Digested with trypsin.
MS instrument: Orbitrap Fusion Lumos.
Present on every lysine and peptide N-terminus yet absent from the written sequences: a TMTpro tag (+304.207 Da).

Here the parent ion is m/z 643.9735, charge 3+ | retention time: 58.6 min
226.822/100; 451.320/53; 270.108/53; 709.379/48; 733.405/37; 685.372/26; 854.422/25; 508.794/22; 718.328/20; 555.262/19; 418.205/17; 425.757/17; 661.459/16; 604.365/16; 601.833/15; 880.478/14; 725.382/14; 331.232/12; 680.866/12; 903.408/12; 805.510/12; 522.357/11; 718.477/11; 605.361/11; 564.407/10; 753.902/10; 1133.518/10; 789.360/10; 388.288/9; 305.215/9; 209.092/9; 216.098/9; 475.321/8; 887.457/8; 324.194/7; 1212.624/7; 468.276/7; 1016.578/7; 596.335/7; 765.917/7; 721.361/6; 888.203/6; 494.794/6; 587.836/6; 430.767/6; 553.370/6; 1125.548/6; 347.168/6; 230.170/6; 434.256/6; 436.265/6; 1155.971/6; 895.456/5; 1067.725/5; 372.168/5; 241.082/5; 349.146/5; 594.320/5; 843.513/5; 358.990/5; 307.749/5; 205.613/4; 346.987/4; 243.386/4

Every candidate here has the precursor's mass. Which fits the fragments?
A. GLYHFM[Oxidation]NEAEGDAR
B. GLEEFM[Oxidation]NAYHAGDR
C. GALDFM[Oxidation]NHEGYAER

It is B, GLEEFM[Oxidation]NAYHAGDR.

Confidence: 0.99
Assignments: tag ion (305.215); y3 (347.168); y4 (418.205); b2 (475.321); y5 (555.262); b3 (604.365); y6 (718.328); b4 (733.405); y7 (789.360); b5 (880.478); y8 (903.408); y10-CH4SO (1133.518)